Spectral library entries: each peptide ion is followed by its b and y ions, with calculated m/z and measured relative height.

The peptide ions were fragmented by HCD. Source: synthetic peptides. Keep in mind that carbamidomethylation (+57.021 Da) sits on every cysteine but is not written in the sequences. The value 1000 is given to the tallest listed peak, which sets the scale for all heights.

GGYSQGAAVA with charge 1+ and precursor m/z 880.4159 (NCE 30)
278.114 : 438 b3
365.146 : 596 b4
493.204 : 461 b5
621.263 : 562 b7
692.300 : 1000 b8
791.368 : 449 b9

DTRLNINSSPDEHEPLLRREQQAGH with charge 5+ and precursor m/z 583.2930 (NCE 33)
156.077 : 300 y1
217.082 : 40 b2
284.135 : 20 y3
300.659 : 60 b5(2+)
357.201 : 30 b6(2+)
373.183 : 70 b3
414.222 : 30 b7(2+)
435.578 : 90 y11(3+)
457.738 : 60 b8(2+)
478.592 : 40 y12(3+)
486.267 : 70 b4
524.278 : 140 y13(3+)
567.292 : 180 y14(3+)
600.310 : 600 b5
605.635 : 220 y15(3+)
637.986 : 1000 y16(3+)
652.863 : 290 y11(2+)
666.996 : 140 y17(3+)
696.007 : 50 y18(3+)
696.687 : 20 b18(3+)
713.394 : 220 b6
717.384 : 160 y12(2+)
734.021 : 20 y19(3+)
785.914 : 170 y13(2+)
827.437 : 80 b7
850.435 : 120 y14(2+)
899.459 : 10 y23(3+)
907.948 : 120 y15(2+)
914.469 : 30 b8
956.475 : 140 y16(2+)
999.991 : 20 y17(2+)
1001.501 : 30 b9

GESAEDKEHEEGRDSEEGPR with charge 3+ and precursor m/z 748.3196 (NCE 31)
175.119 : 273 y1
187.071 : 655 b2
274.103 : 309 b3
329.193 : 437 y3
458.236 : 218 y4
501.734 : 818 y9(2+)
566.255 : 291 y10(2+)
674.310 : 309 y6
699.306 : 619 y12(2+)
763.827 : 437 y13(2+)
827.874 : 1000 y14(2+)
885.388 : 818 y15(2+)
949.909 : 855 y16(2+)
957.883 : 291 b17(2+)
985.428 : 291 y17(2+)
1028.944 : 891 y18(2+)